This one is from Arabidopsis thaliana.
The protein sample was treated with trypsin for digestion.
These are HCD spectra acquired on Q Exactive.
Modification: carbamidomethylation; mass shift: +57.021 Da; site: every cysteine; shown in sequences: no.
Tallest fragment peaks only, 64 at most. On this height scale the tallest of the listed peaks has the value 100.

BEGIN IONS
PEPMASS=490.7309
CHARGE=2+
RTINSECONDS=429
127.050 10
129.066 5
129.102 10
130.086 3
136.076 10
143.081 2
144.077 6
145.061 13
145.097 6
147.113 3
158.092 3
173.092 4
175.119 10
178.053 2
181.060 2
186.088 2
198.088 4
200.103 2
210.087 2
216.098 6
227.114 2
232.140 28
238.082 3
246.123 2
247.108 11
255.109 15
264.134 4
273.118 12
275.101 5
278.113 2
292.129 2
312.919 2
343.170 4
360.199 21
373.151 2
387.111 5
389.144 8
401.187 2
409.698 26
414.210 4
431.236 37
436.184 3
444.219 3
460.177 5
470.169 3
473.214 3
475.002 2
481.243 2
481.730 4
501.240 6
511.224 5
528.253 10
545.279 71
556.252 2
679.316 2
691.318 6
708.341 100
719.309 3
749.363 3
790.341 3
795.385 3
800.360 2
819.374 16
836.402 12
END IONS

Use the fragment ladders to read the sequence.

The precursor, m/z 490.7309 with charge state 2+, has neutral mass 979.447 Da.

The y ions, taken from the C-terminus, build up from water plus a proton (19.018):
y1 175.119: +156.101 = R
y2 232.140: +57.021 = G
y3 360.199: +128.059 = Q
y4 431.236: +71.037 = A
y5 545.279: +114.043 = N
y6 708.341: +163.062 = Y
y7 836.402: +128.061 = Q
Remaining mass between the last y ion and MH+: 144.05 = tentatively G + S, order unknown

b ions, from the N-terminus, starting at a proton (1.007):
b2 145.061: +144.054 = tentatively G + S, order unknown
b3 273.118: +128.057 = Q
b4 436.184: +163.066 = Y

These steps get as far as <gap 144.054>QYNAQGR, leaving the gaps open.

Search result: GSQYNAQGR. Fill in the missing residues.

The gap of 144.054 is GS, calculated 144.053.
Its calculated mass is 979.447 Da, and the precursor gives 979.447.

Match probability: 0.99
Interpreted peaks:
* 127.050 = b2-H2O
* 136.076 = Imm-Y
* 145.061 = b2
* 158.092 = y1-NH3
* 175.119 = y1
* 186.088 = internal-NA
* 198.088 = internal-SQ-H2O
* 200.103 = internal-AQ
* 216.098 = internal-SQ
* 232.140 = y2
* 255.109 = b3-H2O
* 264.134 = internal-QY-CO
* 273.118 = b3
* 278.113 = internal-YN
* 292.129 = internal-QY
* 343.170 = y3-NH3
* 360.199 = y3
* 414.210 = y4-NH3
* 431.236 = y4
* 436.184 = b4
* 481.730 = precursor-H2O++
* 528.253 = y5-NH3
* 545.279 = y5
* 691.318 = y6-NH3
* 708.341 = y6
* 819.374 = y7-NH3
* 836.402 = y7